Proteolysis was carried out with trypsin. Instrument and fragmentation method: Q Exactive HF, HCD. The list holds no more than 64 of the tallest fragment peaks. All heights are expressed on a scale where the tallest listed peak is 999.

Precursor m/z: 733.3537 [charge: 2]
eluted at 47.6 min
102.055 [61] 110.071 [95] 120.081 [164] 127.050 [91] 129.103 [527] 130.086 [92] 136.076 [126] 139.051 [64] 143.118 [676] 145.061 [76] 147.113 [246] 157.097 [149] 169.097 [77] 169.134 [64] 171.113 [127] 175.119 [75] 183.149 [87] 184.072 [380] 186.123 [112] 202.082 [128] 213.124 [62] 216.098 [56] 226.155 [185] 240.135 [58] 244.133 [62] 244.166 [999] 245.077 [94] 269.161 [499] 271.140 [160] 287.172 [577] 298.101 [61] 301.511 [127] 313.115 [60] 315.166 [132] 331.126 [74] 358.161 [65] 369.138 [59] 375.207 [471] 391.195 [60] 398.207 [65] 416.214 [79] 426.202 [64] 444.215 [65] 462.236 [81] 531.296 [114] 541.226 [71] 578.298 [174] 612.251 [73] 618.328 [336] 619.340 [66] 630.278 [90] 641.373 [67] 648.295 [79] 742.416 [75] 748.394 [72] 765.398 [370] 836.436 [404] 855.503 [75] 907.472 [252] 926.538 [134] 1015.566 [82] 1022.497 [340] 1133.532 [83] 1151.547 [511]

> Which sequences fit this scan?
GSGIEDAAFSGVMPK (confidence 99%)

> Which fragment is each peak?
244.166 -> y2, 143.118 -> int. GI-CO, 287.172 -> a4, 129.103 -> y1-H2O, 1151.547 -> y11, 375.207 -> y3, 836.436 -> y8, 184.072 -> b3-H2O, 765.398 -> y7, 1022.497 -> y10, 618.328 -> y6, 907.472 -> y9, 147.113 -> y1, 226.155 -> y2-H2O, 120.081 -> immonium F, 157.097 -> int. GV, 315.166 -> b4, 202.082 -> b3, 171.113 -> int. GI, 531.296 -> y5, 245.077 -> int. ED, 130.086 -> y1-NH3, 127.050 -> b2-H2O, 630.278 -> b7, 1133.532 -> y11-H2O, 145.061 -> b2, 541.226 -> b6-H2O, 358.161 -> int. IED, 426.202 -> b5-H2O, 102.055 -> immonium E, 391.195 -> int. FSGV